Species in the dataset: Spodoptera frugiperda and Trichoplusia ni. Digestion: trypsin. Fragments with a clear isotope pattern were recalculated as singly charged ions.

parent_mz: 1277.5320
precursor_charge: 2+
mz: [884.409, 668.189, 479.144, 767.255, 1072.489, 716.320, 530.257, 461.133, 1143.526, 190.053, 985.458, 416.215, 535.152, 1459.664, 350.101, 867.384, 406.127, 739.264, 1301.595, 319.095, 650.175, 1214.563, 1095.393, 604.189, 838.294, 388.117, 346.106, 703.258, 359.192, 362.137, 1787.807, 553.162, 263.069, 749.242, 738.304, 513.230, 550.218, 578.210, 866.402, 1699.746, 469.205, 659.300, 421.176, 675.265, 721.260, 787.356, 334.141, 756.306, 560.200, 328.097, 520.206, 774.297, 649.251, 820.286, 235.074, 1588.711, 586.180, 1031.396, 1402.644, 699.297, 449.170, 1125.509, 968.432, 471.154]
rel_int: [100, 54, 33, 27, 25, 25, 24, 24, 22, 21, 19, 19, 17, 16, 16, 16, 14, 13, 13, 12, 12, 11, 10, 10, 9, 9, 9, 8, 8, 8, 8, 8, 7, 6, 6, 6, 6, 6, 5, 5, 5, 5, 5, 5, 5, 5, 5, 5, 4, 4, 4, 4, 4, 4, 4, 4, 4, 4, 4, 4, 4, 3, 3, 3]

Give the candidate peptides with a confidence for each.
[Acetyl]-M[Oxidation]ESM[Oxidation]DVAQEGTSAASTPAGENGPDK, probability 99%

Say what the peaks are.
b(1)+: 190.053
int. SM[Oxidation]: 235.074
int. M[Oxidation]D: 263.069
b(2)+: 319.095
int. SM[Oxidation]D: 350.101
y(3)+: 359.192
int. M[Oxidation]DV: 362.137
b(3)-H2O+: 388.117
b(3)+: 406.127
y(4)+: 416.215
int. SM[Oxidation]DV: 449.170
int. PAGEN: 469.205
int. ESM[Oxidation]D: 479.144
y(5)-NH3+: 513.230
y(5)+: 530.257
b(4)-H2O+: 535.152
b(4)+: 553.162
b(5)-CH4SO+: 604.189
b(5)-H2O+: 650.175
y(6)+: 659.300
b(5)+: 668.189
y(7)-NH3+: 699.297
b(6)-CH4SO+: 703.258
y(7)+: 716.320
a(6)+: 739.264
b(6)-H2O+: 749.242
b(6)+: 767.255
b(7)-CH4SO+: 774.297
y(8)+: 787.356
b(7)-H2O+: 820.286
b(7)+: 838.294
y(9)-H2O+: 866.402
y(9)-NH3+: 867.384
y(9)+: 884.409
y(10)-NH3+: 968.432
y(10)+: 985.458
b(9)-CH4SO+: 1031.396
y(11)+: 1072.489
b(9)+: 1095.393
y(12)-H2O+: 1125.509
y(12)+: 1143.526
y(13)+: 1214.563
y(14)+: 1301.595
y(15)+: 1402.644
y(16)+: 1459.664
y(17)+: 1588.711
y(18)-NH3+: 1699.746
y(19)+: 1787.807